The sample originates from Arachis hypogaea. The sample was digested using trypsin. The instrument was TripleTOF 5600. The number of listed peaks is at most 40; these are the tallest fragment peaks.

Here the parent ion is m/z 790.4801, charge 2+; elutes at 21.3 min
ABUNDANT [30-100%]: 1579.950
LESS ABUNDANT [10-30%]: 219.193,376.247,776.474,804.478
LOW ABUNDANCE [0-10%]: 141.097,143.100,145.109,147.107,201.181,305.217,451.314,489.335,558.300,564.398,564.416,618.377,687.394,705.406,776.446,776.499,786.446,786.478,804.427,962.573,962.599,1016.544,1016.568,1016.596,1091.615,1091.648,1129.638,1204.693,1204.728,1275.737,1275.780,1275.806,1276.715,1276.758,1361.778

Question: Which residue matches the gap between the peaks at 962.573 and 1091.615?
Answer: Difference 129.042, in line with glutamate (E) (residue mass 129.043).

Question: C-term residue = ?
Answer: That is lysine (K).

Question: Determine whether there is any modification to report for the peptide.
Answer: Yes, the peptide bears an iTRAQ 8-plex tag on the N-terminus and an iTRAQ 8-plex tag on K9.

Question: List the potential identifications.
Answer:
1) [+304.2054]-AIESVPDLK[+304.2054] [near certain]

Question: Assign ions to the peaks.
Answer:
451.314	y1 +K[+304.2054]
564.398	y2 +L
776.474	y4 +PD
962.573	y6 +SV
1091.615	y7 +E
1204.693	y8 +I
376.247	b1 +[+304.2054]-A
489.335	b2 +I
618.377	b3 +E
705.406	b4 +S
804.478	b5 +V
1016.568	b7 +PD
1129.638	b8 +L
687.394	b4-H2O
786.478	b5-H2O
1579.950	prec

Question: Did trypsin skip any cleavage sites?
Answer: No, none.

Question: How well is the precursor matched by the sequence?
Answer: Referenced to the computed m/z of 790.4794, the error is +0.9 ppm.

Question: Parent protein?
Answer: 60S ribosomal protein L6 (Ahy_B06g084108, A0A444YQZ9), residues 206 to 214; it is shared, with other genes numbering 3.